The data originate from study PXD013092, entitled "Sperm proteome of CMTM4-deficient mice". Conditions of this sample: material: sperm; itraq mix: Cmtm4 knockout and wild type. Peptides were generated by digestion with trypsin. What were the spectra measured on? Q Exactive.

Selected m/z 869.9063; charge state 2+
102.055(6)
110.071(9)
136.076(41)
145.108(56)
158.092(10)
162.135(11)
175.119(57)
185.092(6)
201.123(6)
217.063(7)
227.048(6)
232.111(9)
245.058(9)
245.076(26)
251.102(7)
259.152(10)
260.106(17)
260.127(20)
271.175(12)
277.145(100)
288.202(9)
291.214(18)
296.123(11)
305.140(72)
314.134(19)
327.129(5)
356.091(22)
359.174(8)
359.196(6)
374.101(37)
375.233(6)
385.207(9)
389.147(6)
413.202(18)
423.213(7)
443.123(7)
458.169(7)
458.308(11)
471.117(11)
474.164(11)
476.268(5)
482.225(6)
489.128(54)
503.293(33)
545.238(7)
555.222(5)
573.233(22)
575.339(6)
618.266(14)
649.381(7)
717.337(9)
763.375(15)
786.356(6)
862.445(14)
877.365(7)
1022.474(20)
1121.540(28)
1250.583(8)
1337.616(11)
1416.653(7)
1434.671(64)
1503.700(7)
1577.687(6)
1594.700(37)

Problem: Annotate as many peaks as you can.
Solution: 175.12 is y1, 288.20 is y2, 375.23 is y3, 503.29 is y4, 763.38 is y6, 862.45 is y7, 1022.47 is y8, 1121.54 is y9, 1250.58 is y10, 1337.62 is y11, 1434.67 is y12, 305.14 is b1, 618.27 is b4, 717.34 is b5, 877.37 is b6, 158.09 is y1-NH3, 271.18 is y2-NH3, 423.21 is y7-NH3 2+, 1416.65 is y12-H2O, 277.15 is a1, 185.09 is internal PS, 201.12 is internal SL, 232.11 is internal VC[Carbamidomethyl]-CO, 260.11 is internal VC[Carbamidomethyl], 296.12 is internal PSE-H2O, 314.13 is internal PSE, 359.17 is internal VC[Carbamidomethyl]V, 389.15 is internal EVC[Carbamidomethyl], 413.20 is internal PSEV, 573.23 is internal PSEVC[Carbamidomethyl], 102.06 is imm E, 145.11 is cleaved tag

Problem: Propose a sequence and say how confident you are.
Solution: [iTRAQ4plex]-C[Carbamidomethyl]PSEVC[Carbamidomethyl]VMEQSLR
Certainty: confident, 99%
Other possibilities: nothing close

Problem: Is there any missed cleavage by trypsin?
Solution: No missed cleavages.

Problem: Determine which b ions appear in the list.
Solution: b1, b4, b5 and b6.